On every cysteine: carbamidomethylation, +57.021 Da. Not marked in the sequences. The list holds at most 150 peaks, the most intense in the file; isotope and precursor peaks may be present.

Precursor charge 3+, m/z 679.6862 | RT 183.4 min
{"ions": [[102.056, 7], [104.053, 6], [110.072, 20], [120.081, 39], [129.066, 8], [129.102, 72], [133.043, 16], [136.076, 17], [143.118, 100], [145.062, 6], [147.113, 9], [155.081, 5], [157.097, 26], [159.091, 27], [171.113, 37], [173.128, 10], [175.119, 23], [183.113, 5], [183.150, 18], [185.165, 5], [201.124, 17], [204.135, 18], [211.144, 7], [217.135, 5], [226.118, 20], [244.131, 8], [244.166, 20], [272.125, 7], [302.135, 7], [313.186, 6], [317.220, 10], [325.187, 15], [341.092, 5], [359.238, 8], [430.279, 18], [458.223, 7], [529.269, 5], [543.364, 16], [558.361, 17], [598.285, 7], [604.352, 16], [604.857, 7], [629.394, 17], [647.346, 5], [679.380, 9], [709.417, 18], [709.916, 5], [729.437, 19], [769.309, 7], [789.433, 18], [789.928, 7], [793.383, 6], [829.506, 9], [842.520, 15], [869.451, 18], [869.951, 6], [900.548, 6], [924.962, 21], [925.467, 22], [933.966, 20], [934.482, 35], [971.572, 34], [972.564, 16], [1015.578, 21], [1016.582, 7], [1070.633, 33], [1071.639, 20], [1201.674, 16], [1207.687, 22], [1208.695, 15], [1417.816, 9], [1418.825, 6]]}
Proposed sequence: AVECCPLHVELWLALAR
Est. probability: 0.99
Elemental formula: C91H145N25O24S2
Precursor error: +1.6 ppm
Share of listed intensity explained: 54%
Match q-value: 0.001
Order not shown by the fragments: A1-V2, P6-L7, L15-A16
Fragment annotation: 175.12 y1 | 359.24 y3 | 430.28 y4 | 543.36 y5 | 729.44 y6 | 842.52 y7 | 971.57 y8 | 1070.63 y9 | 1207.69 y10 | 604.35 y10^2+ | 1417.82 y12 | 709.42 y12^2+ | 789.43 y13^2+ | 869.45 y14^2+ | 933.97 y15^2+ | 171.11 b2 | 924.96 y15-18^2+ | 143.12 a2 | 183.15 internal PL-28 | 211.14 internal PL | 102.06 immonium E | 110.07 immonium H | 133.04 immonium C(cam) | 159.09 immonium W | 604.86 y10^2+ 13C | 709.92 y12^2+ 13C | 789.93 y13^2+ 13C | 869.95 y14^2+ 13C | 925.47 y15-18^2+ 13C | 1071.64 y9 13C | 1208.70 y10 13C | 1418.83 y12 13C

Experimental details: enzyme=trypsin. Analysis was carried out on Q Exactive.